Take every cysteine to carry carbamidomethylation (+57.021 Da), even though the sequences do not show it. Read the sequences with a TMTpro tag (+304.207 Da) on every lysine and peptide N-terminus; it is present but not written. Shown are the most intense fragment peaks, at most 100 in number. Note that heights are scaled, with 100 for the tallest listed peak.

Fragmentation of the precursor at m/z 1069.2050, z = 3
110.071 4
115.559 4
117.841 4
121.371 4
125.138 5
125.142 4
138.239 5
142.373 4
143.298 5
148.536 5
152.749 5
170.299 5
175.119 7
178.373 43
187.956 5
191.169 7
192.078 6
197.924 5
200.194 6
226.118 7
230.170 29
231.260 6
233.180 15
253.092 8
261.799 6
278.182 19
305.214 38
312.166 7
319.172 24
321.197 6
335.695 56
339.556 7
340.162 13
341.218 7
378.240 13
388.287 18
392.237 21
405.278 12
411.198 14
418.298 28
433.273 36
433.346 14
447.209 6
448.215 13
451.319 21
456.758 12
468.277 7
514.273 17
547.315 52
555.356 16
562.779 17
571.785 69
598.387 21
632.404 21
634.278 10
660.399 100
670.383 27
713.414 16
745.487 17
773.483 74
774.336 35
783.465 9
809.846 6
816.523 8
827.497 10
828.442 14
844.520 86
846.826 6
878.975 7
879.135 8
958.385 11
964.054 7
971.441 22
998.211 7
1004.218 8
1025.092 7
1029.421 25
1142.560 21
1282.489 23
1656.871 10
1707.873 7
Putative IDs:
1) QNLLAPQNAVS[+79.9663]S[+79.9663]EEKDDFK - secure
Molecular formula: C115[13C]21H222N28[15N]6O49P2
Calculated monoisotopic mass: 3204.5927 Da
Cleavages seen: 9 of 18
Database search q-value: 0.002
Source protein: Osteopontin (Spp1, P10923)
Species: Mus musculus
Order not fixed by the main ion series: P6-K15
Peak identities: {"whole tag": 305.214, "PQN internal": 340.162, "NLL internal": 341.218, "a1": 405.278, "APQN internal": 411.198, "b1": 433.273, "y1": 451.319, "b2": 547.315, "y2": 598.387, "a3": 632.404, "b3": 660.399, "y3": 713.414, "a4": 745.487, "b4": 773.483, "a5": 816.523, "b5-NH3": 827.497, "y4": 828.442, "b5": 844.520}

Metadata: Biological source: Mus musculus. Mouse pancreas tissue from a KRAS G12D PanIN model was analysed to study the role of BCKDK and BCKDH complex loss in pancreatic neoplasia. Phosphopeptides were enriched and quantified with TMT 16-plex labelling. Sample conditions: material: pancreas tissue; extract: phosphopeptide enrichment (Fe-NTA). The digest was prepared with trypsin. The spectra come from Orbitrap Fusion Lumos, and fragmentation was by HCD.